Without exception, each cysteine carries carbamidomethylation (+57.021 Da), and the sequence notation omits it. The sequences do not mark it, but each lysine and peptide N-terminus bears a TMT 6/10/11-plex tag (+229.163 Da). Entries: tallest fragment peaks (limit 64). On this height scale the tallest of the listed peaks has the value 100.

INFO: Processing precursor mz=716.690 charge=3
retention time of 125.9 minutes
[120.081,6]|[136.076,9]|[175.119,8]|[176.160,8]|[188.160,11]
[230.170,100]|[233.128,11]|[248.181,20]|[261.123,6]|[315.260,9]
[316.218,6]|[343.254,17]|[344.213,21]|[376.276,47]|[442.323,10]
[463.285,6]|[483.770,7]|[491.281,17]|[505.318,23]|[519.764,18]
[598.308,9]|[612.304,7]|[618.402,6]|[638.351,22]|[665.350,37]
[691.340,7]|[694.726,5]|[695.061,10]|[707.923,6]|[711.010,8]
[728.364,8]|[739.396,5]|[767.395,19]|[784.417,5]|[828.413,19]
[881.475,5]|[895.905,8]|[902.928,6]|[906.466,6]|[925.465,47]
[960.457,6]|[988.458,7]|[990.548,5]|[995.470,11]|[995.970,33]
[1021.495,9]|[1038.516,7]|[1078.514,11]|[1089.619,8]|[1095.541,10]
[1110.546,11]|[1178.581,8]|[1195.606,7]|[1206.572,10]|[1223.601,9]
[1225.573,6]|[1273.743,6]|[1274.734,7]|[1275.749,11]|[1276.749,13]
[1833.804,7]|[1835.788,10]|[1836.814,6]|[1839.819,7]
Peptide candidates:
1. NFFERDGQPYCEK (99%)
Modified residues: only the fixed ones | Bond coverage: 12 of 12 | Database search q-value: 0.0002 | Protein match: Paxillin (PXN, P49023) | Organism: Homo sapiens | Measured neutral mass: 2147.048 Da | Order not fixed by the main ion series: none
Ion assignments: 376.276 [y1] | 505.318 [y2] | 665.350 [y3] | 828.413 [y4] | 925.465 [y5] | 1110.546 [y7] | 1225.573 [y8] | 691.340 [y9²⁺] | 902.928 [y12²⁺] | 344.213 [b1] | 491.281 [b2] | 638.351 [b3] | 767.395 [b4] | 1038.516 [b6] | 519.764 [b6²⁺] | 1095.541 [b7] | 1223.601 [b8] | 612.304 [b8²⁺] | 906.466 [b5-NH3] | 1021.495 [b6-NH3] | 1078.514 [b7-NH3] | 1206.572 [b8-NH3] | 316.218 [a1] | 463.285 [a2] | 739.396 [a4] | 1195.606 [a8] | 711.010 [p-NH3³⁺] | 233.128 [internal PY-CO] | 261.123 [internal PY] | 120.081 [immonium F] | 136.076 [immonium Y] | 230.170 [intact tag]

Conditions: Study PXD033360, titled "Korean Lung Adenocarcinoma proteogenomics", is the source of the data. The sample under study is from Homo sapiens. Cleavage enzyme: trypsin. Setup: Q Exactive, HCD.